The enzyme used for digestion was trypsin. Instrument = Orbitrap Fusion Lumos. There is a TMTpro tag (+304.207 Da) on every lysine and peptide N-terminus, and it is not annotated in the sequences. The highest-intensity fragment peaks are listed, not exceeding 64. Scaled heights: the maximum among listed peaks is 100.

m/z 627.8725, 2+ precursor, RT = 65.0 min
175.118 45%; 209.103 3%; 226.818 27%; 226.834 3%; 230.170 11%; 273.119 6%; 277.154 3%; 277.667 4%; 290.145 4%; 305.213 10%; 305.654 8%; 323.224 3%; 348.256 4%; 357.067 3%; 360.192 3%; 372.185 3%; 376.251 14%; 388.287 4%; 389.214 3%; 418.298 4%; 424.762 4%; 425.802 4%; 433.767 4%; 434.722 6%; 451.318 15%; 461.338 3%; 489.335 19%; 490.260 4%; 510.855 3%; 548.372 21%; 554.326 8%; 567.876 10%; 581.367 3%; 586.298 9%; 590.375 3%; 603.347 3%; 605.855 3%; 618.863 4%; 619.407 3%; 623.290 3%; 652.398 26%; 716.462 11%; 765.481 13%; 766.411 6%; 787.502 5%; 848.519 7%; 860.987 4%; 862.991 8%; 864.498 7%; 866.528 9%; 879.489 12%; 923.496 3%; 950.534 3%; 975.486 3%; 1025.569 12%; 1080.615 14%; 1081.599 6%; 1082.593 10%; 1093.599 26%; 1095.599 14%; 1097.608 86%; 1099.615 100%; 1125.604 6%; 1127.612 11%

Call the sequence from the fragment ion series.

From precursor m/z 627.8725 and charge 2+, the neutral mass comes to 1253.730 Da.

y-ion series, C-terminus onward, starting at 19.018 (water plus a proton):
y1 175.118: +156.100 = R
y2 290.145: +115.027 = D
y3 389.214: +99.069 = V
y4 490.260: +101.046 = T
y5 603.347: +113.087 = L/I
y6 766.411: +163.064 = Y
y7 879.489: +113.078 = L/I
Subtract the last y ion from the whole peptide (MH+): 375.25 = A with the terminal +304.21

b ladder (N-terminus first), start = proton (1.007):
b1 376.251: +375.244 = A with the terminal +304.21
b2 489.335: +113.084 = L/I
b3 652.398: +163.063 = Y
b4 765.481: +113.083 = L/I
b5 866.528: +101.047 = T
b7 1080.615: +214.087 = perhaps D + V (order unknown)
The last b ion falls 156.11 short of MH+ minus water, which corresponds to R

Assigned peptide ALYLTVDR, theoretical mass 1253.730 Da. Note that the steps do not separate L from I.

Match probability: 99%
Fragment ions: 175.118 y(1), 652.398 b(3), 489.335 b(2), 376.251 b(1), 1080.615 b(7), 765.481 b(4), 879.489 y(7), 305.213 cleaved tag, 866.528 b(5), 848.519 b(5)-H2O, 766.411 y(6), 273.119 y(2)-NH3, 490.260 y(4), 618.863 parent-H2O++, 348.256 a(1), 290.145 y(2), 461.338 a(2), 372.185 y(3)-NH3, 603.347 y(5), 389.214 y(3)